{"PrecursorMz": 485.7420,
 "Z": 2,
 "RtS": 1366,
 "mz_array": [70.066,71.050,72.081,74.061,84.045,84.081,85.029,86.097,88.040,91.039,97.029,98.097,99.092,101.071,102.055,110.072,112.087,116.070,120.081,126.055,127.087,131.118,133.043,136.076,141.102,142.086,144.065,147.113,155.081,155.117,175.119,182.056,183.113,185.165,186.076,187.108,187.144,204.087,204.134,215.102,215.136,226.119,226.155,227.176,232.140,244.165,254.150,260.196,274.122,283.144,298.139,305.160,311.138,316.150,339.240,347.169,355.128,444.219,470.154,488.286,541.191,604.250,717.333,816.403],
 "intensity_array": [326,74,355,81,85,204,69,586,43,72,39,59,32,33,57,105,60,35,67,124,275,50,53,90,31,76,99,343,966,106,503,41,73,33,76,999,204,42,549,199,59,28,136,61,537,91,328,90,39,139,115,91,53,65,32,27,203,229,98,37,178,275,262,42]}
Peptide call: [Delta:H(2)C(2)]-AGVIC[Carbamidomethyl]PDGR, probability 0.85
Modifications: an acetaldehyde adduct on the N-terminus and carbamidomethylation on C5 | Error: -0.8 ppm | Share of listed intensity explained: 48% | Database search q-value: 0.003 | Organism: Canis lupus | Order taken from the database: A1-G2
Peaks accounted for:
ion	m/z
y1	175.119
y2	232.140
y3	347.169
y4	444.219
y5	604.250
y6	717.333
y7	816.403
b2	155.081
b3	254.150
a2	127.087
a3	226.155
internal IC[Carbamidomethyl]	274.122
immonium P	70.066
immonium V	72.081
immonium L/I	86.097
immonium D	88.040
immonium R-NH3	112.087
immonium C(cam)	133.043

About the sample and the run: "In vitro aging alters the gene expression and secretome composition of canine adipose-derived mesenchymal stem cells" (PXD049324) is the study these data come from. Sample from Canis lupus familiaris. Experimental condition: strain: adipose-derived mesenchymal stem cells; material: secretome (conditioned culture medium); health: healthy donor; medium: serum-free DMEM low glucose, 48 h; extract: TCA/deoxycholate protein precipitation, trypsin digest. The protein sample was treated with trypsin for digestion. The data come from Q Exactive Plus.